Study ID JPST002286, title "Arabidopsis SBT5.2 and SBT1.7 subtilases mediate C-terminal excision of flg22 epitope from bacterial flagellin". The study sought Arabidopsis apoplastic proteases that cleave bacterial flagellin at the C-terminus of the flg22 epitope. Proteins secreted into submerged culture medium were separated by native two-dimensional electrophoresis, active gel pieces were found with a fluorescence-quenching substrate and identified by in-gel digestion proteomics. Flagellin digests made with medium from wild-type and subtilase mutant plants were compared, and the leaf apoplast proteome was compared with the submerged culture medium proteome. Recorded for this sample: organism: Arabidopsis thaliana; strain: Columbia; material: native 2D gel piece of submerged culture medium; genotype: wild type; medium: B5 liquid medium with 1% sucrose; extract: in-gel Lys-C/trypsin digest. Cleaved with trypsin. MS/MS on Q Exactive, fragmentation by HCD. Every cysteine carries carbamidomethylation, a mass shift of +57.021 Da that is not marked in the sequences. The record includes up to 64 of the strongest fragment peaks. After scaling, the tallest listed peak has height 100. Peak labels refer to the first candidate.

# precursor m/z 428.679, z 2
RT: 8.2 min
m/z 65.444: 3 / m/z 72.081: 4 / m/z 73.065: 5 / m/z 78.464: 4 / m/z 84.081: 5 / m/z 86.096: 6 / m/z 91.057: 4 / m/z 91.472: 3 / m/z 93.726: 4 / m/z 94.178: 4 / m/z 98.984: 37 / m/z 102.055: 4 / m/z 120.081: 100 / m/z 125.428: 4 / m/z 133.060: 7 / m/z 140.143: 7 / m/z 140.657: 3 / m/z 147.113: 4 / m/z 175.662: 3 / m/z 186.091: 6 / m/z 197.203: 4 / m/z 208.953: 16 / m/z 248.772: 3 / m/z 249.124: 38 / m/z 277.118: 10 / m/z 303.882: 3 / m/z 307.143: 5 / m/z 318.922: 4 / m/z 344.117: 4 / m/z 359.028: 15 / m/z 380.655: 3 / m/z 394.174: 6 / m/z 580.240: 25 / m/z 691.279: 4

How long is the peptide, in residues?
Peptide length = 7 residues.

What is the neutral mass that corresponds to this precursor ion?
Neutral mass = 2 × (m/z − 1.00728) = 855.343 Da.

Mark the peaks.
y1 +K (147.113), y2 +C (307.143), y3 +S (394.174), y5 +GE (580.240), b2 +FE (277.118), a2 (249.124), immonium K-NH3 (84.081), immonium E (102.055), immonium F (120.081)

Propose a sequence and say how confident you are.
FEGESCK, probable, 90%

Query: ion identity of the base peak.
The peak at m/z 120.081 is immonium F: the immonium ion of phenylalanine.

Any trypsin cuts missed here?
Missed sites: 0.